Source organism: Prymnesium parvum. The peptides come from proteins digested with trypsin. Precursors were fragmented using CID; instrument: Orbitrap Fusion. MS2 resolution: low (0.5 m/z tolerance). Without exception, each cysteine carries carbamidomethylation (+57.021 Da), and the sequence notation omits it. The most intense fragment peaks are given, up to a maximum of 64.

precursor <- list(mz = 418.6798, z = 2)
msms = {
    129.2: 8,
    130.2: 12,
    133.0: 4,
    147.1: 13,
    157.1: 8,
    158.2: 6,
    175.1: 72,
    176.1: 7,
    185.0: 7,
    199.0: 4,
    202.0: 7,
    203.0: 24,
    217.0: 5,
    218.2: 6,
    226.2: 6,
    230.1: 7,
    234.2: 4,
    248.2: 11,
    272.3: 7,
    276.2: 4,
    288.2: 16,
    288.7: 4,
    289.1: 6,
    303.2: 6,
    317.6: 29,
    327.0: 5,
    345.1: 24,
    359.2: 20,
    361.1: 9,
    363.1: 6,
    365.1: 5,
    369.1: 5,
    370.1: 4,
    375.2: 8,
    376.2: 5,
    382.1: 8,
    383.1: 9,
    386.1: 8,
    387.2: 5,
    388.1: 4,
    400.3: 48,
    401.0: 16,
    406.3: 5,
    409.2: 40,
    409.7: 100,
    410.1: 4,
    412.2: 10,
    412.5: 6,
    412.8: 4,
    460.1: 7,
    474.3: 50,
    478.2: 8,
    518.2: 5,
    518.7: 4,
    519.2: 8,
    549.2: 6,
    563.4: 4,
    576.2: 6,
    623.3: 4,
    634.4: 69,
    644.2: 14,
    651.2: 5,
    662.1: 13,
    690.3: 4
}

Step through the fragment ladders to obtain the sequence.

The 2+ precursor at m/z 418.6798 corresponds to a neutral mass of 835.345 Da.

y series from the C-terminal end, starting value H2O + H+ (19.018):
y2 288.2: +269.2 = possibly L/I + R (order not shown)
y3 359.2: +71.0 = A
y4 474.3: +115.1 = D
y5 634.4: +160.1 = C(+57.02)
Step from the final y ion to the whole peptide (MH+): 202.0 = possibly A + M, or D + S, or T + T (order not shown)

In the b series, reading runs from the N-terminus and begins at a proton (1.007):
b2 203.0: +202.0 = possibly A + M, or D + S, or T + T (order not shown)
b3 363.1: +160.1 = C(+57.02)
b4 478.2: +115.1 = D
b5 549.2: +71.0 = A
b6 662.1: +112.9 = L/I
From the last b ion up to MH+ less water: 156.2 = R

Combined: [202.0]CDALR. These steps give only the mass of each gap. I and L are not distinguished.

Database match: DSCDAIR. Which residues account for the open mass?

- DS: calculated 202.059, observed 202.0
The peptide's calculated mass is 835.349 Da.

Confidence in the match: 99%
Explained peaks: y2+ +IR = 288.2, y3+ +A = 359.2, y4+ +D = 474.3, y5+ +C = 634.4, y5++ = 317.6, b2+ +DS = 203.0, b3+ +C = 363.1, b4+ +D = 478.2, b5+ +A = 549.2, b6+ +I = 662.1, y1-H2O+ = 157.1, b2-H2O+ = 185.0, b3-H2O+ = 345.1, b4-H2O+ = 460.1, b6-H2O+ = 644.2, y1+ or a2+ = 175.1, prec-H2O++ = 409.7